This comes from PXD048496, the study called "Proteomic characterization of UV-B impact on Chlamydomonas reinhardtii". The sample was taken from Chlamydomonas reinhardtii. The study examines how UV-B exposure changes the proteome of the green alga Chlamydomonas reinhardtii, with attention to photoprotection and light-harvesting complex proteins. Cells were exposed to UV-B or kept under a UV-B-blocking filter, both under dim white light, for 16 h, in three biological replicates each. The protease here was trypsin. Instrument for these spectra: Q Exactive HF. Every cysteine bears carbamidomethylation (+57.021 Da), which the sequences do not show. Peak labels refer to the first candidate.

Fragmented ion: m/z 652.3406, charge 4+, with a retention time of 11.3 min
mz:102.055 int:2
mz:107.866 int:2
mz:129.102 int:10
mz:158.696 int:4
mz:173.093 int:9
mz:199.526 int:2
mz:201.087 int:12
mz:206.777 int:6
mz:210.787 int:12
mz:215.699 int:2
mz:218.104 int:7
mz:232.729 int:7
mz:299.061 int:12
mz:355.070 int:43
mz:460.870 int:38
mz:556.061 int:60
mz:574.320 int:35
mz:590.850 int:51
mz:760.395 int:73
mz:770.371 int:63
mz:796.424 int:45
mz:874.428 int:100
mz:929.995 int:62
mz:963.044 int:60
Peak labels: 102.055 [immonium E] | 129.102 [y1-H2O] | 173.093 [a2] | 201.087 [b2] | 574.320 [y5] | 760.395 [y7] | 874.428 [y9]
Peptide call: AEATPAKAEAKPSVPAAAAGGADSDKPK
How sure: toss-up